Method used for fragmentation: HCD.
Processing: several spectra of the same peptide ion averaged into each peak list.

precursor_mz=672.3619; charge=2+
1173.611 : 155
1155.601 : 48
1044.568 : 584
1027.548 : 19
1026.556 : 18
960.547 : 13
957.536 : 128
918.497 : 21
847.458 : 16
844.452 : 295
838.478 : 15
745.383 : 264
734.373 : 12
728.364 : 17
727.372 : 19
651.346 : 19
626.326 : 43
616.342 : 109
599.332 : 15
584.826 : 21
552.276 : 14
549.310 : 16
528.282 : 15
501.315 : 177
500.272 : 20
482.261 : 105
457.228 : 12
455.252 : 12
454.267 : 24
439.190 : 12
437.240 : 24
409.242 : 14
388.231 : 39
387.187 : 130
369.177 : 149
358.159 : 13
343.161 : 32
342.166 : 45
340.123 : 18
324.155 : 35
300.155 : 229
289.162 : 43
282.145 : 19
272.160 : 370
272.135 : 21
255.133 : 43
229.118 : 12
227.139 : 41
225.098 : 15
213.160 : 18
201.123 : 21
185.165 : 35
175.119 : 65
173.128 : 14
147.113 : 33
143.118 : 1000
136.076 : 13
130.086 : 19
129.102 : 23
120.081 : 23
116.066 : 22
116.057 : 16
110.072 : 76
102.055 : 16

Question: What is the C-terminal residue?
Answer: R = arginine.

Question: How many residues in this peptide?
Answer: It has 11 residues.

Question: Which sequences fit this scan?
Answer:
#1 [+57.0215]-LESLVEDLVNR (0.98)

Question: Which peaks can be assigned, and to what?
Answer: 102.055: imm. E, 143.118: a1, 173.128: internal-SL-CO, 175.119: y1, 185.165: internal-LV-CO, 201.123: internal-SL, 213.160: internal-LV, 229.118: internal-VE, 272.135: y2-NH3, 272.160: a2, 282.145: b2-H2O, 289.162: y2, 300.155: b2, 358.159: internal-EDL, 369.177: b3-H2O, 387.187: b3, 388.231: y3, 457.228: internal-LVED, 482.261: b4-H2O, 500.272: b4, 501.315: y4, 616.342: y5, 727.372: y6-H2O, 728.364: y6-H2O 13C, 745.383: y6, 844.452: y7, 957.536: y8, 1026.556: y9-H2O, 1027.548: y9-NH3, 1044.568: y9, 1155.601: y10-H2O, 1173.611: y10

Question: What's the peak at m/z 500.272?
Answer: The peak at m/z 500.272 comes from b4, that is, the first 4 residues (LESL), charge 1+.

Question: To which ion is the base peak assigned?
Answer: At m/z 143.118: a1, corresponding to the first residue (L), charge 1+, minus CO.